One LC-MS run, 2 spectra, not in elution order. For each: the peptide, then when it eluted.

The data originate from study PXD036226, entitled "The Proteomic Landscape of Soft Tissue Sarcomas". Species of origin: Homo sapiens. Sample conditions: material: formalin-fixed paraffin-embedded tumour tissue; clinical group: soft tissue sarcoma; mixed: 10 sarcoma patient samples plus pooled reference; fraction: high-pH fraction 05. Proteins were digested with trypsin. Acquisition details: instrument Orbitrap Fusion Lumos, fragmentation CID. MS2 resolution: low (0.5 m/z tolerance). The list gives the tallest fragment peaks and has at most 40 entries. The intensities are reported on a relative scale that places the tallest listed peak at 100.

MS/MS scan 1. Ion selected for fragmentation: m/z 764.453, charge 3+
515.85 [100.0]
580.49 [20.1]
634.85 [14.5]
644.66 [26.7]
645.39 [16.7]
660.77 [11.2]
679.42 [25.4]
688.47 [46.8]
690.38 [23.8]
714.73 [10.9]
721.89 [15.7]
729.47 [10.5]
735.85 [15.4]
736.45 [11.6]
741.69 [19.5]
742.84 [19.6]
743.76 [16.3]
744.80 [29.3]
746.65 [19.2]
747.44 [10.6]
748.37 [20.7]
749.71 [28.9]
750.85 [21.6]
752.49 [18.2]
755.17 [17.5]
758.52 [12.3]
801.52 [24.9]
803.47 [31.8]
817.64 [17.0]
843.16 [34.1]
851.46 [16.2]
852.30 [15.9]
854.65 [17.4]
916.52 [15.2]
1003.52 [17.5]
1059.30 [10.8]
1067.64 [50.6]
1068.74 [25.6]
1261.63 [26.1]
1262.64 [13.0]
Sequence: (tmt)-K(tmt)GLGTDEESILTLLTSR, confident, 99%
Marked peaks:
515.85 [100.0] b6++
580.49 [20.1] b7++
634.85 [14.5] ?
644.66 [26.7] ?
645.39 [16.7] ?
660.77 [11.2] ?
679.42 [25.4] b9-H2O++
688.47 [46.8] b9++
690.38 [23.8] y6+
714.73 [10.9] ?
721.89 [15.7] ?
729.47 [10.5] a3+
735.85 [15.4] b10-H2O++
736.45 [11.6] ?
741.69 [19.5] ?
742.84 [19.6] ?
743.76 [16.3] ?
744.80 [29.3] b10++
746.65 [19.2] ?
747.44 [10.6] ?
748.37 [20.7] ?
749.71 [28.9] ?
750.85 [21.6] ?
752.49 [18.2] ?
755.17 [17.5] ?
758.52 [12.3] parent-H2O+++
801.52 [24.9] b11++
803.47 [31.8] y7+
817.64 [17.0] ?
843.16 [34.1] b12-H2O++
851.46 [16.2] ?
852.30 [15.9] ?
854.65 [17.4] ?
916.52 [15.2] y8+
1003.52 [17.5] y9+
1059.30 [10.8] b16++
1067.64 [50.6] ?
1068.74 [25.6] ?
1261.63 [26.1] y11+
1262.64 [13.0] y11+ iso1
tR = 95.9 min

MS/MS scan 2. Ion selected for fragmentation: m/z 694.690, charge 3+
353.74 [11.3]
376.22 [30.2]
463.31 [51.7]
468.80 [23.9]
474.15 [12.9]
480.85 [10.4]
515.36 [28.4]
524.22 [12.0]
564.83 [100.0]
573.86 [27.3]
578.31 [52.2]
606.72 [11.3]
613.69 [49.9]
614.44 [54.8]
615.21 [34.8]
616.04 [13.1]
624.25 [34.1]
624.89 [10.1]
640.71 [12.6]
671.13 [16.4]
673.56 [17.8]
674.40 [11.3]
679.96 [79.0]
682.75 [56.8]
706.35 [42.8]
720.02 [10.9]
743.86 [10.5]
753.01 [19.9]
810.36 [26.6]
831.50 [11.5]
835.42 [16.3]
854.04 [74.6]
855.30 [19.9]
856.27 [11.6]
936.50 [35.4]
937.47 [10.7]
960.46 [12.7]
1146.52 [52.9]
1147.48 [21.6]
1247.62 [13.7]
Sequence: (tmt)-QSGNSQESVTEQDSK(tmt), confident, 99%
Marked peaks:
353.74 [11.3] y4++
376.22 [30.2] y1+
463.31 [51.7] y2+
468.80 [23.9] y6++
474.15 [12.9] ?
480.85 [10.4] b7++
515.36 [28.4] b8-H2O++
524.22 [12.0] b8++
564.83 [100.0] b9-H2O++
573.86 [27.3] b9++
578.31 [52.2] y3+
606.72 [11.3] ?
613.69 [49.9] ?
614.44 [54.8] ?
615.21 [34.8] ?
616.04 [13.1] ?
624.25 [34.1] b10++
624.89 [10.1] ?
640.71 [12.6] ?
671.13 [16.4] ?
673.56 [17.8] ?
674.40 [11.3] ?
679.96 [79.0] b11-H2O++
682.75 [56.8] ?
706.35 [42.8] y4+
720.02 [10.9] ?
743.86 [10.5] b12-H2O++
753.01 [19.9] b12++
810.36 [26.6] b13++ or y13-H2O++
831.50 [11.5] b6+
835.42 [16.3] y5+
854.04 [74.6] b14++
855.30 [19.9] ?
856.27 [11.6] ?
936.50 [35.4] y6+
937.47 [10.7] y6+ iso1
960.46 [12.7] b7+
1146.52 [52.9] b9+
1147.48 [21.6] b9+ iso1
1247.62 [13.7] b10+
tR = 31.6 min